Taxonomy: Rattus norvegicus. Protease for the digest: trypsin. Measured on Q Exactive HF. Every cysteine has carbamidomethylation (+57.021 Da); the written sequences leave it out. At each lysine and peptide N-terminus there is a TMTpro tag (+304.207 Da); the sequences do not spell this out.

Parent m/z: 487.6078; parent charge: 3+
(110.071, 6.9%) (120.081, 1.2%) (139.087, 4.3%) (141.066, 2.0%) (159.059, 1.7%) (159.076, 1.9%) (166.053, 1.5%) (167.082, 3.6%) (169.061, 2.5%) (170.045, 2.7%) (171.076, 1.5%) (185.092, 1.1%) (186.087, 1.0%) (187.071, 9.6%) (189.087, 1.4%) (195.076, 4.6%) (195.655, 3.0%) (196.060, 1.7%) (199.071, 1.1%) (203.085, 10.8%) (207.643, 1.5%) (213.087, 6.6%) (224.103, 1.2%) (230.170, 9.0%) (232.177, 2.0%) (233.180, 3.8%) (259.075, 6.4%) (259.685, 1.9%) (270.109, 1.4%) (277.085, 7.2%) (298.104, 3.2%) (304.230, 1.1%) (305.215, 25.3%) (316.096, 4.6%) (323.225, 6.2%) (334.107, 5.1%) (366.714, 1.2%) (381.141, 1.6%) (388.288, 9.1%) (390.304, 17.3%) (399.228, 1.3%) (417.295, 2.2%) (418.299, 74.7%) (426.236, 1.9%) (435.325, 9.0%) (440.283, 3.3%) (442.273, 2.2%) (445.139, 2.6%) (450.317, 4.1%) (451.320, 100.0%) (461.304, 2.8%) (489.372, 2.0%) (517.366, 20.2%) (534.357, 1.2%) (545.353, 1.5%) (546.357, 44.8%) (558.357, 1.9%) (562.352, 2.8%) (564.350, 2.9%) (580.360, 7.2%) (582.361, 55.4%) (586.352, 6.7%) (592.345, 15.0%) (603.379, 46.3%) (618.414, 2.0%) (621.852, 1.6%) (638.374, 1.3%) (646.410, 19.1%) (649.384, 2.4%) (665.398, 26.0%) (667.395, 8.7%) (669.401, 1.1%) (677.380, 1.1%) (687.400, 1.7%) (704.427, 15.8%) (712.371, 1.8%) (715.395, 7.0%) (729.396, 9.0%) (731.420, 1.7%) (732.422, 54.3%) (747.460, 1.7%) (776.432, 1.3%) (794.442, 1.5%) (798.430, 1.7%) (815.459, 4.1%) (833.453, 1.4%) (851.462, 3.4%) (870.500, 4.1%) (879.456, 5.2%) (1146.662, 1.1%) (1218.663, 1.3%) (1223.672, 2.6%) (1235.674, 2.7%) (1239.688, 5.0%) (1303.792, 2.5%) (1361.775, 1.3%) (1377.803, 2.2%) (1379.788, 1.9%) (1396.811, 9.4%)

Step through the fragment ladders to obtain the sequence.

From precursor m/z 487.6078 and charge 3+, the neutral mass comes to 1459.802 Da.

Series: y; read from: C-terminus; start: water plus a proton (19.018):
y1 451.320: +432.302 = K(+304.21)
y2 582.361: +131.041 = M
y3 729.396: +147.035 = M(+15.99)
From the final y ion to the full peptide (MH+): 731.41 = unidentified residues

b series (read from the N-terminus; start 1.007, a proton):
b1 418.299: +417.292 = L/I with the terminal +304.21
b2 546.357: +128.058 = Q
b3 603.379: +57.022 = G
b4 732.422: +129.043 = E
b5 879.456: +147.034 = M(+15.99)
MH+ minus water minus the last b ion: 563.34 = tentatively K(+304.21) + M, order unknown

The matched sequence, LQGEM[+15.9949]MK, has a theoretical mass of 1459.802 Da. Note that the steps do not separate L from I.

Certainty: 99%
Peaks accounted for: 451.320 = y1, 418.299 = b1, 582.361 = y2, 732.422 = b4, 603.379 = b3, 546.357 = b2, 665.398 = y3-CH4SO, 305.215 = intact tag, 390.304 = a1, 704.427 = a4, 187.071 = internal GE, 729.396 = y3, 277.085 = internal EM[+15.9949], 715.395 = b4-NH3, 586.352 = b3-NH3, 259.075 = internal EM[+15.9949]-H2O, 879.456 = b5, 334.107 = internal GEM[+15.9949], 316.096 = internal GEM[+15.9949]-H2O, 815.459 = b5-CH4SO, 851.462 = a5, 564.350 = y2-H2O, 169.061 = internal GE-H2O, 159.076 = internal GE-CO, 712.371 = y3-NH3, 794.442 = y4-CH4SO, 186.087 = internal QG